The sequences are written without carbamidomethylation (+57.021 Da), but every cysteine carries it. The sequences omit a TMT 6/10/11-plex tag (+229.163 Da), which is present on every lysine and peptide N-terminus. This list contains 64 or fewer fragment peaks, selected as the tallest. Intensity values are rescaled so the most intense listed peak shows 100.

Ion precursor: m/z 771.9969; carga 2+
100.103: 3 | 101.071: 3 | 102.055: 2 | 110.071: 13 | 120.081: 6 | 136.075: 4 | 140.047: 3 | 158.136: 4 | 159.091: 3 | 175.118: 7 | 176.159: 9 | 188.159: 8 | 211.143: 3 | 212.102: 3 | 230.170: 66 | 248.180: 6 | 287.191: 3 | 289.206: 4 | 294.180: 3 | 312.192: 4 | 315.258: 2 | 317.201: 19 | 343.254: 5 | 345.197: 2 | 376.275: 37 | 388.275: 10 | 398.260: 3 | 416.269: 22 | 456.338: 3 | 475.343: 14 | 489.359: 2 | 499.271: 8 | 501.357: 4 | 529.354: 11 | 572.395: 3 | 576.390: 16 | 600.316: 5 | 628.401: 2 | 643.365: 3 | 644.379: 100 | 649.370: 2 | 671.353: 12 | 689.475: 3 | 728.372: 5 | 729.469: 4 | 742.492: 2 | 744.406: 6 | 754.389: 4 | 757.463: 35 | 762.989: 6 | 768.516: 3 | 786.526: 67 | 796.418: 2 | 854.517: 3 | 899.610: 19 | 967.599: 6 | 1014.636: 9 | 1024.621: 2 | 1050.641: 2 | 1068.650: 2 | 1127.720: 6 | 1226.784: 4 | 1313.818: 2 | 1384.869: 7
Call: SVIDIPLTVK
Est. probability: 99%
Not ruled out: nothing close
PTMs: only the fixed ones | Calculated mass: 1541.9798 Da | Intensity explained: 76% | Backbone bonds with an ion: 9 of 9 | Protein: tRNA-dihydrouridine(47) synthase [NAD(P)(+)] (NEMVEDRAFT_v1g229208, A7S213) | Protein positions: 339-348 | Species: Nematostella vectensis
Fragment ions:
internal-IP: 211.143
whole tag: 230.170
a1: 289.206
internal-PLT-H2O: 294.180
internal-PLT: 312.192
b1: 317.201
y1: 376.275
a2: 388.275
b2-H2O: 398.260
b2: 416.269
y2: 475.343
a3: 501.357
b3: 529.354
y3: 576.390
b4: 644.379
y4: 689.475
a5: 729.469
b5: 757.463
prec-H2O^2: 762.989
y5-H2O: 768.516
y5: 786.526
b6: 854.517
y6: 899.610
b7: 967.599
y7: 1014.636
b8-H2O: 1050.641
b8: 1068.650
y8: 1127.720
y9: 1226.784

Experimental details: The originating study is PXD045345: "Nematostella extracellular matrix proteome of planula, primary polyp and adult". Organism of origin: Nematostella vectensis. Sample conditions: material: decellularized mesoglea (extracellular matrix). The peptides result from digestion with trypsin. Note that the instrument was Q Exactive.